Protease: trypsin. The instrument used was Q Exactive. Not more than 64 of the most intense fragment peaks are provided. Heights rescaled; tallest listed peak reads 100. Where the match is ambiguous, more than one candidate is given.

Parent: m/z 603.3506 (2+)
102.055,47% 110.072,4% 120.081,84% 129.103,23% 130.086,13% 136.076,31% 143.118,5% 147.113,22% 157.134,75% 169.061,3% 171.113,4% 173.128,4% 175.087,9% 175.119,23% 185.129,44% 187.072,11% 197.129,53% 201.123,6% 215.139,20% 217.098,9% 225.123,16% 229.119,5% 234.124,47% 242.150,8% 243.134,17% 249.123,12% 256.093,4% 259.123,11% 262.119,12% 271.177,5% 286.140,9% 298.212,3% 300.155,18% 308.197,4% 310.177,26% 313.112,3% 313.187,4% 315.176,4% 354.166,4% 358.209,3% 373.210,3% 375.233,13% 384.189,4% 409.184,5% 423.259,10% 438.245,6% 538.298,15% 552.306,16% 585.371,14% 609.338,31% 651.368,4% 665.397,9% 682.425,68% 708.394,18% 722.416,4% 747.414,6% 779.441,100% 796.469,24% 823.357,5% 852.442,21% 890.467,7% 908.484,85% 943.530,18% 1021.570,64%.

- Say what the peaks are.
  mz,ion
175.119,y1 +R
375.233,y3 +SL
538.298,y4 +Y
609.338,y5 +A
722.416,y6 +L
779.441,y7 +G
908.484,y8 +E
1021.570,y9 +I
185.129,b2 +AI
298.212,b3 +I
271.177,y2-NH3
358.209,y3-NH3
890.467,y8-H2O
157.134,a2
143.118,internal-GL-CO
169.061,internal-EG-H2O
171.113,internal-GL
173.128,internal-SL-CO
187.072,internal-EG
201.123,internal-SL
215.139,internal-IE-CO
225.123,internal-IE-H2O
242.150,internal-GLA
243.134,internal-IE
300.155,internal-IEG
102.055,E immonium
136.076,Y immonium

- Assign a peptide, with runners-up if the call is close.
  - AIIEGLAYSLR, probability 99%

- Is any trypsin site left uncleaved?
  None.

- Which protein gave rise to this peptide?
  Carbohydrate kinase (FUT82_06670, A0AAE6M7S9, Treponema phagedenis), residues 382 to 392; the same sequence is also encoded elsewhere (other genes: 3).

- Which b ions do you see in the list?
  b2 and b3.

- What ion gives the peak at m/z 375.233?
  m/z 375.233 is y3: the last 3 residues (SLR), charge 1+.